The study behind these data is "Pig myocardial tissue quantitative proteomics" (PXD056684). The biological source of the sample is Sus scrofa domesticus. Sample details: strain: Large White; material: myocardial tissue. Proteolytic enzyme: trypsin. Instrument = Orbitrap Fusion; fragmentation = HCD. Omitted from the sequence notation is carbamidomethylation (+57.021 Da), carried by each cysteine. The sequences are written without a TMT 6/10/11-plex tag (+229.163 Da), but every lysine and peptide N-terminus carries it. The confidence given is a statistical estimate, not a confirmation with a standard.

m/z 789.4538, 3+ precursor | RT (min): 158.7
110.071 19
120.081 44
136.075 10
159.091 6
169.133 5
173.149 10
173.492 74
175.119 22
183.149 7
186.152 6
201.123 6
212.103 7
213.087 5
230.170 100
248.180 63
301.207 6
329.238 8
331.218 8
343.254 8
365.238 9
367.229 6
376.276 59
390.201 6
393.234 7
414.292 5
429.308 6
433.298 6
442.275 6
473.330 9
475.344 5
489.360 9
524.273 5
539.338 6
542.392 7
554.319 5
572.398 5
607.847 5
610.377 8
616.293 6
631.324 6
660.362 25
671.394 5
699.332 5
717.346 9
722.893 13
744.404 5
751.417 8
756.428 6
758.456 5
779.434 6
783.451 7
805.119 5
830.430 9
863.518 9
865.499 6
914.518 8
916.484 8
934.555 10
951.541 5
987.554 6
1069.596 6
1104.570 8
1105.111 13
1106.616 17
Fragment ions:
  230.170 intact tag
  376.276 y1
  120.081 immonium F
  660.362 b10^2
  136.075 immonium Y
  934.555 y6
  751.417 b5
  914.518 b15^2
  331.218 b1
  610.377 y3
  783.451 precursor-H2O^3
  539.338 y2
  756.428 b12-H2O^2
  951.541 b7
  554.319 b8^2
First choice: TSVSFLSRPDLPNLAYK, almost certain, 99%
Modified residues: only the fixed ones | Monoisotopic mass: 2365.3411 Da | Precursor mass error: -0.7 ppm | Backbone bonds with an ion: 9 of 16 | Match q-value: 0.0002 | Residues the ladder does not order: S2-F5, L6-S7, P9-D10, P12-L14